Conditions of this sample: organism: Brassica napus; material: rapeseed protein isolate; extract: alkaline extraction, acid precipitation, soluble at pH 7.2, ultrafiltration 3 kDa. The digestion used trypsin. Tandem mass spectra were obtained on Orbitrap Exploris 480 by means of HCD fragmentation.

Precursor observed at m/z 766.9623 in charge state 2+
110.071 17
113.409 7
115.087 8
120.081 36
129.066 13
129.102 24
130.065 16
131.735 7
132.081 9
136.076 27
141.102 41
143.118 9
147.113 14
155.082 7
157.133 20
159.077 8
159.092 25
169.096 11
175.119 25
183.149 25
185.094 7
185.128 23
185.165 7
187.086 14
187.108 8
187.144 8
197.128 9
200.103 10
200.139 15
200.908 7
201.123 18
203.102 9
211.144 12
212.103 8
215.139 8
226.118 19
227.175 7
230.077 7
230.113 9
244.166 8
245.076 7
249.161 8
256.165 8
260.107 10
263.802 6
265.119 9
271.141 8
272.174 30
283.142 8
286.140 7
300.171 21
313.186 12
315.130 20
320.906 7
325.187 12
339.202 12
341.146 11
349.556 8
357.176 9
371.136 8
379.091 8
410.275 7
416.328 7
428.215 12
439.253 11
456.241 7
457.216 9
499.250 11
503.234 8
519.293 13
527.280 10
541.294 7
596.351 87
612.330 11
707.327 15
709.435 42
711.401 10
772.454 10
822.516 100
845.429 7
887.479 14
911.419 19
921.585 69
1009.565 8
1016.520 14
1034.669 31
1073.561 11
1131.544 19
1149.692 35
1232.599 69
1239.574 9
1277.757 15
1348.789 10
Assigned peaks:
822.516 → y8
596.351 → y6
921.585 → y9
709.435 → y7
1149.692 → y11
1034.669 → y10
272.174 → y2
175.119 → y1
185.128 → b2
315.130 → int(AGAD)
157.133 → a2
226.118 → int(PAG)
1277.757 → y13
325.187 → int(PAGV)
339.202 → int(IPAG)
313.186 → b4
612.330 → b7
499.250 → b6
711.401 → b8
200.103 → int(AGA)
1348.789 → y14
357.176 → int(GADL)
256.165 → b3
Suggested sequence: ALAGADLVIIPAGVPR
Confidence in the match: 99%
Modifications: none
Precursor error: +0.9 ppm
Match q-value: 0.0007
Protein's organism: Brassica napus
Precursor neutral mass: 1531.910 Da